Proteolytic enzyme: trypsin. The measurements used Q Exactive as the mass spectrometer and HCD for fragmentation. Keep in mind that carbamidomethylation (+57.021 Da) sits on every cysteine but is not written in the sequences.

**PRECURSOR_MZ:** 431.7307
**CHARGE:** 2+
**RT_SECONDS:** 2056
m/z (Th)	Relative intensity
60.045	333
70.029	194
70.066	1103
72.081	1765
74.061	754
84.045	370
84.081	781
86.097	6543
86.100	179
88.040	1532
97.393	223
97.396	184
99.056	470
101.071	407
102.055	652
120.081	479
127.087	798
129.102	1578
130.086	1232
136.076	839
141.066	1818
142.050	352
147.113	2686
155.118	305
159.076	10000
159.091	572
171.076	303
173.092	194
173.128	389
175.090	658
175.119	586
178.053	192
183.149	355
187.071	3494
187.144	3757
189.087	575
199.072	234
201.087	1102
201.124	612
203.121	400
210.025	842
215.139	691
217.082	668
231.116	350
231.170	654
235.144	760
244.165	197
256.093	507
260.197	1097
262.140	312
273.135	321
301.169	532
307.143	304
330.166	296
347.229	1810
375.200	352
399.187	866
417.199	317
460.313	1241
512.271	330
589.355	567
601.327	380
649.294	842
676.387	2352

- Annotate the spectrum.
  147.11 → y(1)+
260.20 → y(2)+
347.23 → y(3)+
460.31 → y(4)+
589.36 → y(5)+
217.08 → b(2)+
129.10 → y(1)-H2O+
130.09 → y(1)-NH3+
199.07 → b(2)-H2O+
256.09 → b(3)-H2O+
74.06 → a(1)+
189.09 → a(2)+
330.17 → internal EIS
60.05 → Imm-S
84.05 → Imm-E-H2O
84.08 → Imm-K-NH3
86.10 → Imm-L/I
88.04 → Imm-D
102.06 → Imm-E

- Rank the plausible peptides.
  TDGEISIK
Assignment confidence: high

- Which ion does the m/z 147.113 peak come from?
  m/z 147.113 corresponds to y(1)+, i.e. the last residue (K), charge 1+.

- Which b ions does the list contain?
  b2.